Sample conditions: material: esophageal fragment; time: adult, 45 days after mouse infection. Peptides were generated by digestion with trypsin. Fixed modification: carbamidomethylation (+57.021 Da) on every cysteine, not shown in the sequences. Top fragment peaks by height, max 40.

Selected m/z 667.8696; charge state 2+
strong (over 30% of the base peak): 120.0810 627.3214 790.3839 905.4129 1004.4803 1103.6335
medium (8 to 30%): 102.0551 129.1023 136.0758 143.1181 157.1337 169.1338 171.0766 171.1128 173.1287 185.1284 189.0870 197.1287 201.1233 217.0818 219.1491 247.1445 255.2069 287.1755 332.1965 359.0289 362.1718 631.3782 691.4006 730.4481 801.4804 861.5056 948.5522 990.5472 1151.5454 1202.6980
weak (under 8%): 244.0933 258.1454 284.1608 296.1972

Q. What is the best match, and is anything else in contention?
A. VASEFAVSNGILK (prob. 99%)

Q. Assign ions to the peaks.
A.
- imm. E, 102.06
- imm. F, 120.08
- y1-18, 129.10
- a2, 143.12
- b2, 171.11
- b3, 258.15
- y6, 631.38
- y7, 730.45
- y8, 801.48
- y9, 948.55

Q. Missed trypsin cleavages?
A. No missed sites.